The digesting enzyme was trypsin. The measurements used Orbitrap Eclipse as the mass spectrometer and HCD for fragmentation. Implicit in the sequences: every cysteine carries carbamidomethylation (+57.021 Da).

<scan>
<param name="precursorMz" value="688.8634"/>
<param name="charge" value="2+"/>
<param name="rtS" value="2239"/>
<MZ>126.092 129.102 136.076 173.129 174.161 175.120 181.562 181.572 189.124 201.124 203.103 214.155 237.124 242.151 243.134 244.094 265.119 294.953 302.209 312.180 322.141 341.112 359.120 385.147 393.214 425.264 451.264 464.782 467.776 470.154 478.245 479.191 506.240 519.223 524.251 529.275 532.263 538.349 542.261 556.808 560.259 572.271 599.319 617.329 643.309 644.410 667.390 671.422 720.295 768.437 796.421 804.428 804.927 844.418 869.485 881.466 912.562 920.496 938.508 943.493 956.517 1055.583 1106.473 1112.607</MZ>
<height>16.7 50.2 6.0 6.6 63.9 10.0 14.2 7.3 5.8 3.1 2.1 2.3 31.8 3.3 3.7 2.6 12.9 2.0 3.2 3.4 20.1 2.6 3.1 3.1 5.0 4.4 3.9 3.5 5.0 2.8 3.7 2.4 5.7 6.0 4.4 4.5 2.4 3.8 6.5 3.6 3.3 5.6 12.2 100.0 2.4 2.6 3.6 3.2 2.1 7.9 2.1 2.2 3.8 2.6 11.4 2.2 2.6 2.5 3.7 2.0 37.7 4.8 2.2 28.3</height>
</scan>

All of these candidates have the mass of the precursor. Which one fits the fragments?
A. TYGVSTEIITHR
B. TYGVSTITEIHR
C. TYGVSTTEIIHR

TYGVSTTEIIHR, listed as C. Ion matches (b and y): 10 for A, 11 for B and 13 for C.

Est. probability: 0.99
Fragment ions:
175.120  y1
312.180  y2
425.264  y3
538.349  y4
667.390  y5
768.437  y6
869.485  y7
956.517  y8
1055.583  y9
1112.607  y10
556.808  y10++
265.119  b2
322.141  b3
938.508  y8-H2O
237.124  a2
136.076  imm(Y)